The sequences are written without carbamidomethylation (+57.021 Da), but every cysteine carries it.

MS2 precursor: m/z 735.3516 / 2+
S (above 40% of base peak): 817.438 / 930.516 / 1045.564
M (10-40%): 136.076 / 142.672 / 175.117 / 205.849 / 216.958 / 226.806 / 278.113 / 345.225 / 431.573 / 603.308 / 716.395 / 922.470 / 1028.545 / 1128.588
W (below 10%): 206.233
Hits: {"YNM(+15.99)DLTLEEAVR": "99%"}
Elemental formula: C62H100N16O23S | Calculated mass: 1468.6868 Da | Error: +1.3 ppm | Order taken from the database: Y1-N2, A10-V11
Ion assignments: 136.076 is immonium Y, 175.117 is y1, 278.113 is b2, 345.225 is y3, 603.308 is y5, 716.395 is y6, 817.438 is y7, 930.516 is y8, 1045.564 is y9, 1128.588 is y10-CH4SO

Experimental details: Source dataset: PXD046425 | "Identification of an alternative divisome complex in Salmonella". The analysed material came from Salmonella enterica subsp. enterica serovar Typhimurium str. SL1344. The sample: strain: SL1344; material: membrane protein pull-down; genotype: deletion of PBP3SAL; medium: LB pH 4.6; time: mid-exponential phase; extract: NP-40 solubilised membrane proteins. The digesting enzyme was trypsin. Source instrument: Orbitrap Exploris 240.